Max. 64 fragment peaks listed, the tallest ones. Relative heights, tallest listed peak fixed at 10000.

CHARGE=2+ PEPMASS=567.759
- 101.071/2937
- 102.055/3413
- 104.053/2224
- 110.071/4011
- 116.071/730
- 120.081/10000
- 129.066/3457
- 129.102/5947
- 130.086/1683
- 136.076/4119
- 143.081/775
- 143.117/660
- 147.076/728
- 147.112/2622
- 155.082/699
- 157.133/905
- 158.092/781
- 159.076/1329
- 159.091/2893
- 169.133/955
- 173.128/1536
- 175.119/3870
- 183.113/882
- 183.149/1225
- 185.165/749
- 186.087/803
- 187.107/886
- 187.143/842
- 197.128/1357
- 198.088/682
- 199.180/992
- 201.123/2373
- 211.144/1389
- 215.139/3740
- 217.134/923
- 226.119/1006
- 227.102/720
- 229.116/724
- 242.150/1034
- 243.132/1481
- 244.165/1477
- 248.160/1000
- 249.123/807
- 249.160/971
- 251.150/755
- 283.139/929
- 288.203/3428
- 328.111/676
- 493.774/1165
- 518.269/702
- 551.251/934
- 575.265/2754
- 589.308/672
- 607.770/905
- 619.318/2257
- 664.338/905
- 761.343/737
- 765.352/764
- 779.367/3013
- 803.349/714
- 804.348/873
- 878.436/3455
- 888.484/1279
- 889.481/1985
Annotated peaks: 102.055 is a1; 104.053 is immonium M; 129.102 is y1-H2O; 130.086 is y1-NH3; 147.112 is y1; 159.091 is immonium W; 215.139 is a2; 243.132 is b2; 248.160 is y2; 328.111 is internal PDD; 575.265 is y5; 761.343 is y6
Sequence: EIMWPDDTK - 0.98
PTMs: none
Monoisotopic mass: 1133.5063 Da
Explained intensity: 26%
Bonds covered: 5 of 8
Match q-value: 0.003
Species: Drosophila melanogaster
Observed mass: 1133.503 Da
Order taken from the database: E1-I2, P5-D7

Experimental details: Organism: Drosophila melanogaster. The digestion used trypsin. Instrument: Q Exactive, HCD.